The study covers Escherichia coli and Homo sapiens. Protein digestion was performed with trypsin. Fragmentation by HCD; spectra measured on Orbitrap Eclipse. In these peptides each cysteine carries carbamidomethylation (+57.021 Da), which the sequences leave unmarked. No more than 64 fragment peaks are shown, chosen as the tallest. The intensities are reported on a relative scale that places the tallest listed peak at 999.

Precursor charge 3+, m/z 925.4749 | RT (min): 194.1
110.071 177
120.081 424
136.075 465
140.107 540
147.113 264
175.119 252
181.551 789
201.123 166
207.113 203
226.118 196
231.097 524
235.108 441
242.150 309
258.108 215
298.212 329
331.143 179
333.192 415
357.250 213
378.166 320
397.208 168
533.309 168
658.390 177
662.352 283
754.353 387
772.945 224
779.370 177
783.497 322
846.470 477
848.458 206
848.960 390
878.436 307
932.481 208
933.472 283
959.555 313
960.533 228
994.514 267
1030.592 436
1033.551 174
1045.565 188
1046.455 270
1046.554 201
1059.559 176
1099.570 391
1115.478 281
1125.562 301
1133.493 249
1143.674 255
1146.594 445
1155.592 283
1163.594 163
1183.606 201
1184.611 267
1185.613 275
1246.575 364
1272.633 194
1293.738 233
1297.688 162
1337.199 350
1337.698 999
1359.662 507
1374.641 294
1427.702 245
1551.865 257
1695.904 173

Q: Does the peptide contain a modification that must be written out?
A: Yes. What should be reported: propionylation on K18.

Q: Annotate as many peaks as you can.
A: 147.113 is y1 | 333.192 is y2 | 533.309 is y4 | 662.352 is y5 | 846.470 is y6 | 959.555 is y7 | 1030.592 is y8 | 1143.674 is y9 | 754.353 is b7 | 1046.455 is b9 | 1133.493 is b10 | 1246.575 is b11 | 1374.641 is b12 | 1115.478 is b10-H2O | 298.212 is LAL internal | 110.071 is imm. H | 120.081 is imm. F | 136.075 is imm. Y

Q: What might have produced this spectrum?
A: HSFGPLDYESLQQELALK(prop)ETVWK, 90%

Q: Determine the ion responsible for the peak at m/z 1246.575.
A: The ion at m/z 1246.575 is b11, corresponding to the first 11 residues (HSFGPLDYESL), charge 1+.